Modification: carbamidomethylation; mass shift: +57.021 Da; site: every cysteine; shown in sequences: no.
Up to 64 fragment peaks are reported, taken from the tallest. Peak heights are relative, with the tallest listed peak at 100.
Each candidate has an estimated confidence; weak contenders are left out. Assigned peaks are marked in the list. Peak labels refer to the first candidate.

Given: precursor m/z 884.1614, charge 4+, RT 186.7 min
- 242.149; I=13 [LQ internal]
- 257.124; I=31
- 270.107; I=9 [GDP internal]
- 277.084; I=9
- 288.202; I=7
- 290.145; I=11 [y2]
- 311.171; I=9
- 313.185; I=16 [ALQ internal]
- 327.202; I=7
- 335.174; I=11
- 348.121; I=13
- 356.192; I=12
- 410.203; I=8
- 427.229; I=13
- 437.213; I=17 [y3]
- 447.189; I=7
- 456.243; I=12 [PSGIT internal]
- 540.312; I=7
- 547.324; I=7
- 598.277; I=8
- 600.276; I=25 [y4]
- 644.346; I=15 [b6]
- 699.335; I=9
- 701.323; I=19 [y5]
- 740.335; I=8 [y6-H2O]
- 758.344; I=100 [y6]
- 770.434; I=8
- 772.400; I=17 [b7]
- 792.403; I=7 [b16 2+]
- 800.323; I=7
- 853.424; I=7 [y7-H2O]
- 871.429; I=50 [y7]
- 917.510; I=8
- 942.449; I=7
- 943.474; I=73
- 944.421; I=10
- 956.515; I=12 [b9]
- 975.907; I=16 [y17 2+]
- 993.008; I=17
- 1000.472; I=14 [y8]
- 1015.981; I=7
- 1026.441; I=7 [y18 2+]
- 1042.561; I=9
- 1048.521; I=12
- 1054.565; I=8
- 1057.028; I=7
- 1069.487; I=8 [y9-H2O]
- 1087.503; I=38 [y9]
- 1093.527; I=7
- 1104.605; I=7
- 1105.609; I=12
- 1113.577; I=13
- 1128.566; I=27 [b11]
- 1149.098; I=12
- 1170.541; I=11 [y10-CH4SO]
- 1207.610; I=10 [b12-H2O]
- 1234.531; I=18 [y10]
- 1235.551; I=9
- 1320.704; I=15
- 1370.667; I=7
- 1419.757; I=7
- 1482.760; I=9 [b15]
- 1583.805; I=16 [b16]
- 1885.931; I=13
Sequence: MKEAALQIAGDPSGITPGDCSSLM[+15.9949]SEIGTYFDR
Assignment confidence: 90%
PTMs: oxidation on M24
Calculated monoisotopic mass: 3532.6160 Da
Precursor error: +0.1 ppm
Bond coverage: 15 of 32
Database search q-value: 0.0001
Precursor neutral mass: 3532.616 Da

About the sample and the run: Experimental condition: organism: cyanobacterial consortium (Candidatus Phormidium alkaliphilum with heterotrophic bacteria); material: cell pellet; treatment: 13C-bicarbonate (2% 13C); setting: stirred photobioreactor, 16:8 h light:dark. Digested with trypsin. Fragmentation by HCD; spectra measured on Q Exactive.